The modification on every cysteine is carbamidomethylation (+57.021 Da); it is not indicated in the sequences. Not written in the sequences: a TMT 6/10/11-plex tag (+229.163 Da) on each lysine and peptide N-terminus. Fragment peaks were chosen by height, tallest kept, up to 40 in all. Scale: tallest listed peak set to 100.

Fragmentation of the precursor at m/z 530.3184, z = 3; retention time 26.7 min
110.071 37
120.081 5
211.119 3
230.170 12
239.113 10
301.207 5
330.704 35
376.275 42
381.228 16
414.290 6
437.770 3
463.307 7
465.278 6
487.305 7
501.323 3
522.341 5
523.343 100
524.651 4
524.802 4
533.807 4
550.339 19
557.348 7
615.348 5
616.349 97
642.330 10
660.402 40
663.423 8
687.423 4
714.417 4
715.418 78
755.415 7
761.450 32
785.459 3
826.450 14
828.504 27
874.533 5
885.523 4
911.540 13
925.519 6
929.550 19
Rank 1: AISDVITHFK
Assignment confidence: 99%
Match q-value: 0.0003
Protein match: Alanine--tRNA ligase (ALA1, G0SF58)
Position in protein: 1008-1017
Order not fixed by the main ion series: none
Identified fragments:
110.071 37 immonium H
120.081 5 immonium F
211.119 3 internal TH-CO
230.170 12 cleaved tag
239.113 10 internal TH
301.207 5 b1
330.704 35 y3++
376.275 42 y1
381.228 16 y4++
414.290 6 b2
437.770 3 y5++
463.307 7 ?
465.278 6 ?
487.305 7 y6++
501.323 3 b3
522.341 5 ?
523.343 100 y2
524.651 4 ?
524.802 4 b8-H2O++
533.807 4 b8++
550.339 19 ?
557.348 7 ?
615.348 5 ?
616.349 97 b4
642.330 10 ?
660.402 40 y3
663.423 8 ?
687.423 4 a5
714.417 4 ?
715.418 78 b5
755.415 7 ?
761.450 32 y4
785.459 3 ?
826.450 14 ?
828.504 27 b6
874.533 5 y5
885.523 4 ?
911.540 13 b7-H2O
925.519 6 ?
929.550 19 b7

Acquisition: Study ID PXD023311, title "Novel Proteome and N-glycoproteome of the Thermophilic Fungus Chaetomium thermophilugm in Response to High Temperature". Source species: Thermochaetoides thermophila. Sample details: strain: CGMCC 3.17990; material: mycelium; medium: CCM medium; time: 3 days growth; temperature: 30, 50 and 55 °C mixed in one TMT set; fraction: 1. Protein cleavage by trypsin. Instrument: Q Exactive Plus (fragmentation by HCD).